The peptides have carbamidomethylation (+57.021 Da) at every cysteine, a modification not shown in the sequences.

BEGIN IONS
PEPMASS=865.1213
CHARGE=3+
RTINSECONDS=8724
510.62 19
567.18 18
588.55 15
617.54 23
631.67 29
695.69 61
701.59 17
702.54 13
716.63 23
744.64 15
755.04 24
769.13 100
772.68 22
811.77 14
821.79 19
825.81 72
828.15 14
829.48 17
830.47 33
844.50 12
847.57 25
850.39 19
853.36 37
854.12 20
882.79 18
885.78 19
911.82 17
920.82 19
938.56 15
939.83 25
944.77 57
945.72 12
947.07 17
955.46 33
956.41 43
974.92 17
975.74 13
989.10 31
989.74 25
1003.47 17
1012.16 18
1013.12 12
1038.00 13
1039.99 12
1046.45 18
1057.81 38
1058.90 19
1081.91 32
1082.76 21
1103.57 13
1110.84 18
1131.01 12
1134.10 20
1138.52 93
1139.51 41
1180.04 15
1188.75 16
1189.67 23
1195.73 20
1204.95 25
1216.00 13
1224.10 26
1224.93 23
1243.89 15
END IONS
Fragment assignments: 617.54 y6, 716.63 y7 +V, 830.47 y8 +N, 944.77 y9 +N, 1057.81 y10 +I, 1204.95 y11 +F, 744.64 b6, 510.62 b8^2+ +QF, 567.18 b9^2+ +L, 695.69 b11^2+ +EQ, 769.13 b12^2+ +F, 825.81 b13^2+ +I, 882.79 b14^2+ +N, 939.83 b15^2+ +N, 989.10 b16^2+ +V, 1046.45 b17^2+ +N, 1081.91 b18^2+ +A, 1138.52 b19^2+ +L, 1188.75 b20^2+ +T, 1243.89 b10-H2O, 631.67 b10^2+ or b5, 945.72 y9 13C, 1058.90 y10 13C
Match: HLQDHIQFLEQFINNVNALTAK
Match confidence: high, 99%
PTMs: none
Explained intensity: 50%
Protein's organism: Staphylococcus aureus
Measured neutral mass: 2592.342 Da
Residues the ladder does not order: H1-I6, Q7-F8, E10-Q11, A21-K22

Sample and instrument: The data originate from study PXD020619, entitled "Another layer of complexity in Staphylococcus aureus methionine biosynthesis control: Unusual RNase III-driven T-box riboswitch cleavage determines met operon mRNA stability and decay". The analysed material came from Staphylococcus aureus subsp. aureus str. Newman. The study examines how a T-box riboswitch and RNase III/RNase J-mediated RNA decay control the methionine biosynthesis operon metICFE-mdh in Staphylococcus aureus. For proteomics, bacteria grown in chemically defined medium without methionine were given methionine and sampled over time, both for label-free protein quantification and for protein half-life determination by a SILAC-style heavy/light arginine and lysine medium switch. Recorded for this sample: strain: Newman; material: cells; medium: chemically defined medium without methionine; treatment: methionine addition after methionine deprivation; dose: 10 mM methionine; time: 60 min after methionine addition; method: Orbitrap Elite, label-free. enzyme=trypsin. MS2 fragmentation method: CID. Fragment m/z values are accurate only to about 0.5.